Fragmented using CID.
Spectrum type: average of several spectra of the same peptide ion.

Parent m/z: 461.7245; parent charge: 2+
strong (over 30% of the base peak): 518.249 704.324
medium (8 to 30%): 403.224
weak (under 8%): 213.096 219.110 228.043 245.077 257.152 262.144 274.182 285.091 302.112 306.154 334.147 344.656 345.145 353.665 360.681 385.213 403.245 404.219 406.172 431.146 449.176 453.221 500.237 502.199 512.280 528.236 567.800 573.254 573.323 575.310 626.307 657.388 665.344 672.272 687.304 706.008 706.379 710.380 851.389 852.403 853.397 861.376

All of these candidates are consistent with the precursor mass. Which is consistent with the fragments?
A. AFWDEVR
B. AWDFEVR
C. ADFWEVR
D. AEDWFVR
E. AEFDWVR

Choice A, AFWDEVR. Matched b and y ions by option: 6 for A, 4 for B, 4 for C, 3 for D and 3 for E.

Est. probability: 0.99
Labelled peaks: 704.324 (y5); 518.249 (y4); 403.224 (y3); 851.389 (y6); 274.182 (y2); 687.304 (y5-NH3); 852.403 (y6 isotope); 306.154 (int FW-CO); 431.146 (int WDE); 449.176 (int FWD); 385.213 (y3-H2O); 502.199 (b4-H2O); 219.110 (b2); 245.077 (int DE); 302.112 (int WD); 500.237 (y4-H2O); 334.147 (int FW)